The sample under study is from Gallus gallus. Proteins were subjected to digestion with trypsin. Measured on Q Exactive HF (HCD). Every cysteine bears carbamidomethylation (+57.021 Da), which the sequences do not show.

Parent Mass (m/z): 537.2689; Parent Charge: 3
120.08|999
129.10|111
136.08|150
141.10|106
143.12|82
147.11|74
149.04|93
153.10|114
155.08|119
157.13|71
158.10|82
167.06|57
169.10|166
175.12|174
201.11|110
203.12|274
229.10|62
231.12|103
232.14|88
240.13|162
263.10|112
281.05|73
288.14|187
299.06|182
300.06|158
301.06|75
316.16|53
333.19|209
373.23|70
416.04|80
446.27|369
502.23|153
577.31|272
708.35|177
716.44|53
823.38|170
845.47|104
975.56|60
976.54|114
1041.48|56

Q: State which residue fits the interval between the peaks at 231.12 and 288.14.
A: gap=57.02; residue=glycine (G); residue mass=57.02

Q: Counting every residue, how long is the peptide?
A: The peptide has 15 residues.

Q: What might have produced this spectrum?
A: MVGLPAAFDMMLTGR, almost certain

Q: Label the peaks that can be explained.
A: 175.12 -> y1+; 232.14 -> y2+; 333.19 -> y3+; 446.27 -> y4+; 577.31 -> y5+; 708.35 -> y6+; 823.38 -> y7+; 1041.48 -> y9+; 231.12 -> b2+; 288.14 -> b3+; 316.16 -> y3-NH3+; 203.12 -> a2+; 141.10 -> int(PA-CO); 169.10 -> int(PA); 240.13 -> int(PAA); 263.10 -> int(FD); 502.23 -> int(PAAFD); 120.08 -> imm. F

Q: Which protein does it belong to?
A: Trifunctional enzyme subunit alpha, mitochondrial (HADHA, A0A8V0YB61), residues 224 to 238; it is shared, with other genes numbering 1.

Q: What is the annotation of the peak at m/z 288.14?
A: m/z 288.14 represents b3+, namely the first 3 residues (MVG), charge 1+.

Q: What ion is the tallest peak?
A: The signal at m/z 120.08 is annotated imm. F: the immonium ion of phenylalanine.